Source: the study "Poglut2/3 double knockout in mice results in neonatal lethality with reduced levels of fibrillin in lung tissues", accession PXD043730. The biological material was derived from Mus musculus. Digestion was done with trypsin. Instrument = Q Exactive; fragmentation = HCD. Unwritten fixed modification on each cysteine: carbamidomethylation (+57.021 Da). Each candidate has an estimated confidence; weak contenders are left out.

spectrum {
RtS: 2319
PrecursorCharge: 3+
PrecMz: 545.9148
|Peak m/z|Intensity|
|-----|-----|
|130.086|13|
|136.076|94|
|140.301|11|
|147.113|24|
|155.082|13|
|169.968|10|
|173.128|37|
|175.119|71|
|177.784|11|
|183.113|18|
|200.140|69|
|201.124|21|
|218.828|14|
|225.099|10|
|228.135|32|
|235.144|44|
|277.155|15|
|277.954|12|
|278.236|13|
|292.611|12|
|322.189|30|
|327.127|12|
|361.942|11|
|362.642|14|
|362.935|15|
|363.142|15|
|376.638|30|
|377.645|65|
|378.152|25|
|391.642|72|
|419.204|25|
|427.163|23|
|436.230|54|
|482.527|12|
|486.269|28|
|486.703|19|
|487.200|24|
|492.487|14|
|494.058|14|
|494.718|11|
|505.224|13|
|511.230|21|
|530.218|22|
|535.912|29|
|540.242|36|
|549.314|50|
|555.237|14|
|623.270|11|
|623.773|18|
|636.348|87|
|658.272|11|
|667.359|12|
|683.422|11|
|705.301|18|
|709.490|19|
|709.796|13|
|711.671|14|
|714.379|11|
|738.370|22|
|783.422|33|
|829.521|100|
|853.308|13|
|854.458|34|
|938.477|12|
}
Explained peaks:
* 136.076 = imm Y
* 173.128 = int(SI-CO)
* 175.119 = y1
* 183.113 = int(SI-H2O)
* 200.140 = a2
* 201.124 = int(SI)
* 225.099 = int(HS)
* 228.135 = b2
* 277.155 = int(LY)
* 322.189 = y2
* 391.642 = b6(2+)
* 419.204 = y3-NH3
* 427.163 = b7(2+)
* 436.230 = y3
* 511.230 = y8(2+)
* 540.242 = prec-NH3(3+)
* 549.314 = y4
* 623.270 = y10(2+)
* 636.348 = y5
* 783.422 = y6
* 853.308 = b7
* 854.458 = y7
Rank 1: NLYHSEAFSINFR + a calcium ion in place of two protons (+37.947 Da) (site open)
Conf.: 90%
Source protein: Alpha-1-antiproteinase (SERPINA1, P34955); Neutral mass: 1634.723 Da